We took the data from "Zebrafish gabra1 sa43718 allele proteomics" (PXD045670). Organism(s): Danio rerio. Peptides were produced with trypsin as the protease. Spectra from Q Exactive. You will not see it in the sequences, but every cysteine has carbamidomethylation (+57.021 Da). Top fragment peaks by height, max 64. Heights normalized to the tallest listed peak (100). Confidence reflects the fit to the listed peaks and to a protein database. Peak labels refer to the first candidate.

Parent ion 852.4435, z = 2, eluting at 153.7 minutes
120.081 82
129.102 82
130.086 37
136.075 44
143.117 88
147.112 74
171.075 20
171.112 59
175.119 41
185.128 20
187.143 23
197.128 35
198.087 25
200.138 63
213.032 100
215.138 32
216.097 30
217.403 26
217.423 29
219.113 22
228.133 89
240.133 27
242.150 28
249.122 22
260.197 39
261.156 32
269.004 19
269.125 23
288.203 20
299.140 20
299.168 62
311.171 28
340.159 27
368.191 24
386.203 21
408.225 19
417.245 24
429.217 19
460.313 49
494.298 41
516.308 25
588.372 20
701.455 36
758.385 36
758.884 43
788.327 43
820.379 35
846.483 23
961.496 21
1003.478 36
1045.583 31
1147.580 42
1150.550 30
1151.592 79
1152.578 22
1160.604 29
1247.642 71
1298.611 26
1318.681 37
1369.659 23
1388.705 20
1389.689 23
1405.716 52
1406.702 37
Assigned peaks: 129.102 [y(1)-H2O] | 130.086 [y(1)-NH3] | 143.117 [a(2)] | 147.112 [y(1)] | 171.112 [b(2)] | 260.197 [y(2)] | 299.168 [b(3)] | 368.191 [b(4)-H2O] | 386.203 [b(4)] | 460.313 [y(4)] | 588.372 [y(5)] | 701.455 [y(6)] | 758.385 [y(14)-H2O++] | 758.884 [y(14)-NH3++] | 1045.583 [y(9)] | 1160.604 [y(10)] | 1247.642 [y(11)] | 1318.681 [y(12)] | 1388.705 [y(13)-NH3] | 1405.716 [y(13)]
Ranked matches:
1. AVQSASDNTELQSLLK (prob. 0.99)
Modifications: none
Chemical formula: C71H122N20O28
Theoretical neutral mass: 1702.8737 Da
Bonds covered: 11 of 15
Protein: Cytospin-B isoform X1 (specc1, A0AC58JMF8)
Residues: 535-550
Taxon: Danio rerio
Precursor neutral mass: 1702.872 Da
Residues whose order the peaks leave open: A1-V2, N8-E10, S13-L14